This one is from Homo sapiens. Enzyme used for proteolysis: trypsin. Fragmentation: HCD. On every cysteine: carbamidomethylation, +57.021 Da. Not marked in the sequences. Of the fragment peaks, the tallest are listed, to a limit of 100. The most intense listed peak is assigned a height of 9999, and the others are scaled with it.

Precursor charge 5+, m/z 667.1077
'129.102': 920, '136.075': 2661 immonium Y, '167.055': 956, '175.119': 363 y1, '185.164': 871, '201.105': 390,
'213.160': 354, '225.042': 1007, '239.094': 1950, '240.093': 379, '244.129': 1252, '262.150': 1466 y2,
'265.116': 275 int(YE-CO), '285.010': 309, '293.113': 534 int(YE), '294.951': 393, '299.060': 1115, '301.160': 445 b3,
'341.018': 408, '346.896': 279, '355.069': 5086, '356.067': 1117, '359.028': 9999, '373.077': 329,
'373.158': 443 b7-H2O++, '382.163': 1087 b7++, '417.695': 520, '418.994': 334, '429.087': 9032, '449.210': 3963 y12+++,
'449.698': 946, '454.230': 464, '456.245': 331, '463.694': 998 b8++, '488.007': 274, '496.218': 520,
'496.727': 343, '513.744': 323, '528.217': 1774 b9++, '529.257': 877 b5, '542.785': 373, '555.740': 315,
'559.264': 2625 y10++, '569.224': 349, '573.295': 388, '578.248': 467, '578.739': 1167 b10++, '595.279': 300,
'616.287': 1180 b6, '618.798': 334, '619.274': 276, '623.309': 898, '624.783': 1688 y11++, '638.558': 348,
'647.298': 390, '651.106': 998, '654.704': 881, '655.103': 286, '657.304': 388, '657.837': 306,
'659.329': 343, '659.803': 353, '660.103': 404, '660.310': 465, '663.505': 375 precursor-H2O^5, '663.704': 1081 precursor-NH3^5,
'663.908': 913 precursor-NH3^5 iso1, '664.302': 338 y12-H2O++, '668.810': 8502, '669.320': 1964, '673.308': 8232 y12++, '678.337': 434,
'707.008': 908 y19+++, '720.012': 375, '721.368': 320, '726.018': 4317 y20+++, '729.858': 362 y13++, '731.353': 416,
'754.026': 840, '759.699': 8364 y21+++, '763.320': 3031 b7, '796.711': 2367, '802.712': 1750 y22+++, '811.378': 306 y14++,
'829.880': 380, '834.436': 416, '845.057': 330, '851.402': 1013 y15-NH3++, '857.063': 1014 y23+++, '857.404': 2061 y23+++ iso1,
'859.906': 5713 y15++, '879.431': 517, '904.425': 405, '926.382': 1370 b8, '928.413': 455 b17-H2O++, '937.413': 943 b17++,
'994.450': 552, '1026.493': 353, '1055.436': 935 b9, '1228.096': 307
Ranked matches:
1) GSRPMSM[Oxidation]YETGSGQKPYLPMGEASRPEESR	98%
PTMs: oxidation on M7
Elemental formula: C138H219N41O49S3
Monoisotopic mass: 3330.5067 Da
Mass error: -1.4 ppm
Explained intensity: 49%
Bond coverage: 16 of 29
Organism: Homo sapiens